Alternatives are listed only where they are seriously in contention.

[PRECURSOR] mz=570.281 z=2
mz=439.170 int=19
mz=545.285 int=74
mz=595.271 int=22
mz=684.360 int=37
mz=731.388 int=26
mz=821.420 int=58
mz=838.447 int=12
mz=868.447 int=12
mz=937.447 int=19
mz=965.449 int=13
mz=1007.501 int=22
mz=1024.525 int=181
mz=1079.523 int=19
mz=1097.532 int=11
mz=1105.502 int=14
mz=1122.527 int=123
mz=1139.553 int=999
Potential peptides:
1. DWHRPC(+57.02)LR [99%]
Elemental formula: C49H74N18O12S
Cleavages seen: 5 of 7
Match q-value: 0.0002
Source protein: Cysteine-rich protein 2 (CRIP2, P52943)
Location: 145-152
Organism: Homo sapiens
Observed mass: 1138.547 Da
Stretches of unproven order: P5-L7
Fragment ions:
mz=439.170 int=19 b3
mz=545.285 int=74 y4
mz=595.271 int=22 b4
mz=684.360 int=37 y5-NH3
mz=731.388 int=26 unassigned
mz=821.420 int=58 y6-NH3
mz=838.447 int=12 y6
mz=868.447 int=12 unassigned
mz=937.447 int=19 a7
mz=965.449 int=13 b7
mz=1007.501 int=22 y7-NH3
mz=1024.525 int=181 y7
mz=1079.523 int=19 unassigned
mz=1097.532 int=11 unassigned
mz=1105.502 int=14 unassigned
mz=1122.527 int=123 unassigned
mz=1139.553 int=999 precursor

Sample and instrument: The origin of the sample is Homo sapiens. Cleaved with trypsin. Mass spectrometer used: timsTOF Pro. Fragment peaks have been charge-reduced to 1+ wherever their charge could be determined.